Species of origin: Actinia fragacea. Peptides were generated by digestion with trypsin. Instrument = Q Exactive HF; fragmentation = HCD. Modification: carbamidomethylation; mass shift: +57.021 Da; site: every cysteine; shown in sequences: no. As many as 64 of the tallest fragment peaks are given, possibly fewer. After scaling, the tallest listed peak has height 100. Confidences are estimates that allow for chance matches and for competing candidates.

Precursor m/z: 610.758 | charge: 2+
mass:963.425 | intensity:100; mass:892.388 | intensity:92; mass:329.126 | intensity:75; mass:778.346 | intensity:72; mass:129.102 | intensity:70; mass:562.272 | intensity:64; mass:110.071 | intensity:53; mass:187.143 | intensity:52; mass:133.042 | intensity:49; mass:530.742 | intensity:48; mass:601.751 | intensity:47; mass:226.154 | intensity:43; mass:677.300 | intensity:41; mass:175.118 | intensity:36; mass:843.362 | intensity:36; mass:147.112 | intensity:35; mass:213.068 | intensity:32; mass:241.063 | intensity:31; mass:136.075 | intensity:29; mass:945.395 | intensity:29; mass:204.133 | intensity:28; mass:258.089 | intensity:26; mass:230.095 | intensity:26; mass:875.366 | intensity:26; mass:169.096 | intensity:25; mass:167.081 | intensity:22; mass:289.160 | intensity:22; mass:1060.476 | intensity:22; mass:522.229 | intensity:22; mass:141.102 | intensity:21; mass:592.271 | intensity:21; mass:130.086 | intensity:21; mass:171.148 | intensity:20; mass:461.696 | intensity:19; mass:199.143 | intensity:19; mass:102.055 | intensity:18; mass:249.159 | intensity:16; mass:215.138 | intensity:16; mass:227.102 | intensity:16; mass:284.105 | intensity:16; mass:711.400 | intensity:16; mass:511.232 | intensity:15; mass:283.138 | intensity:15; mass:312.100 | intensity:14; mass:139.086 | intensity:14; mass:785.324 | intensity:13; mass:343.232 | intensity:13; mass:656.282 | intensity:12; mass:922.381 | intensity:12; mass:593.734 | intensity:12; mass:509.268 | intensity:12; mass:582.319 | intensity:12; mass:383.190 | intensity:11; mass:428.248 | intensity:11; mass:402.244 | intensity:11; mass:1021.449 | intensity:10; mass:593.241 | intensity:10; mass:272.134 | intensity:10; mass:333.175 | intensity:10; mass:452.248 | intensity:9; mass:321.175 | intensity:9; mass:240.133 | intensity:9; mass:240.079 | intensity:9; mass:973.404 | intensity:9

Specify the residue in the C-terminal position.
Arginine (R)

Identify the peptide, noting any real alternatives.
CPANTDCINR [near certain]

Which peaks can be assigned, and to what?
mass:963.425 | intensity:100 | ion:y8; mass:892.388 | intensity:92 | ion:y7; mass:329.126 | intensity:75 | ion:b3; mass:778.346 | intensity:72 | ion:y6; mass:129.102 | intensity:70 | ion:n/a; mass:562.272 | intensity:64 | ion:y4; mass:110.071 | intensity:53 | ion:n/a; mass:187.143 | intensity:52 | ion:n/a; mass:133.042 | intensity:49 | ion:a1; mass:530.742 | intensity:48 | ion:y9++; mass:601.751 | intensity:47 | ion:parent-H2O++; mass:226.154 | intensity:43 | ion:n/a; mass:677.300 | intensity:41 | ion:y5; mass:175.118 | intensity:36 | ion:y1; mass:843.362 | intensity:36 | ion:n/a; mass:147.112 | intensity:35 | ion:n/a; mass:213.068 | intensity:32 | ion:n/a; mass:241.063 | intensity:31 | ion:n/a; mass:136.075 | intensity:29 | ion:n/a; mass:945.395 | intensity:29 | ion:n/a; mass:204.133 | intensity:28 | ion:n/a; mass:258.089 | intensity:26 | ion:b2; mass:230.095 | intensity:26 | ion:a2; mass:875.366 | intensity:26 | ion:y7-NH3; mass:169.096 | intensity:25 | ion:internal PA; mass:167.081 | intensity:22 | ion:n/a; mass:289.160 | intensity:22 | ion:y2; mass:1060.476 | intensity:22 | ion:y9; mass:522.229 | intensity:22 | ion:y9-NH3++; mass:141.102 | intensity:21 | ion:internal PA-CO; mass:592.271 | intensity:21 | ion:n/a; mass:130.086 | intensity:21 | ion:n/a; mass:171.148 | intensity:20 | ion:n/a; mass:461.696 | intensity:19 | ion:n/a; mass:199.143 | intensity:19 | ion:n/a; mass:102.055 | intensity:18 | ion:n/a; mass:249.159 | intensity:16 | ion:n/a; mass:215.138 | intensity:16 | ion:n/a; mass:227.102 | intensity:16 | ion:n/a; mass:284.105 | intensity:16 | ion:n/a; mass:711.400 | intensity:16 | ion:n/a; mass:511.232 | intensity:15 | ion:n/a; mass:283.138 | intensity:15 | ion:internal PAN; mass:312.100 | intensity:14 | ion:n/a; mass:139.086 | intensity:14 | ion:n/a; mass:785.324 | intensity:13 | ion:n/a; mass:343.232 | intensity:13 | ion:n/a; mass:656.282 | intensity:12 | ion:n/a; mass:922.381 | intensity:12 | ion:n/a; mass:593.734 | intensity:12 | ion:n/a; mass:509.268 | intensity:12 | ion:n/a; mass:582.319 | intensity:12 | ion:n/a; mass:383.190 | intensity:11 | ion:n/a; mass:428.248 | intensity:11 | ion:n/a; mass:402.244 | intensity:11 | ion:y3; mass:1021.449 | intensity:10 | ion:n/a; mass:593.241 | intensity:10 | ion:n/a; mass:272.134 | intensity:10 | ion:y2-NH3; mass:333.175 | intensity:10 | ion:n/a; mass:452.248 | intensity:9 | ion:n/a; mass:321.175 | intensity:9 | ion:n/a; mass:240.133 | intensity:9 | ion:n/a; mass:240.079 | intensity:9 | ion:b2-H2O; mass:973.404 | intensity:9 | ion:n/a

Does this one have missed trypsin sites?
No, none.

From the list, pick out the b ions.
b2 and b3.